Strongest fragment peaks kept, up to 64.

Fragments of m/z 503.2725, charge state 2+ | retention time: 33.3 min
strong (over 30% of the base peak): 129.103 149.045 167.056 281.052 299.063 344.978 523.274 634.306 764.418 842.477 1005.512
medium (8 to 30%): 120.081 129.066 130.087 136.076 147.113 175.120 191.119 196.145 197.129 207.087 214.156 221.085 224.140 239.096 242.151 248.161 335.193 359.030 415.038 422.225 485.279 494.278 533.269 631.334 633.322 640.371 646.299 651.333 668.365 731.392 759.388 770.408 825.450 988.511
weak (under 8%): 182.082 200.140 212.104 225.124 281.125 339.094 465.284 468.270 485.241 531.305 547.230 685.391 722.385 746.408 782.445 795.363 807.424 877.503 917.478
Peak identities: 182.082 (y1); 631.334 (y5); 531.305 (b5); 668.365 (b6); 770.408 (y6-NH3); 917.478 (y7-NH3); 651.333 (b6-NH3); 807.424 (b7-NH3); 191.119 (a2); 640.371 (a6); 120.081 (imm. F); 136.076 (imm. Y)
Plausible peptides: {"AFRGVHRY": "probable"}
Modified residues: none
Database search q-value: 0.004
Observed mass: 1004.530 Da
Stretches of unproven order: A1-R3, G4-V5

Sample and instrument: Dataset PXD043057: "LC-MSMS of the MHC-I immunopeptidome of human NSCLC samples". organism=Homo sapiens. Experimental condition: material: lung tumor tissue; clinical group: non-small cell lung carcinoma; extract: MHC class I immunoprecipitation (W6/32), eluted peptides. Enzyme: none (no digestion step). Mass spectrometer: orbitrap.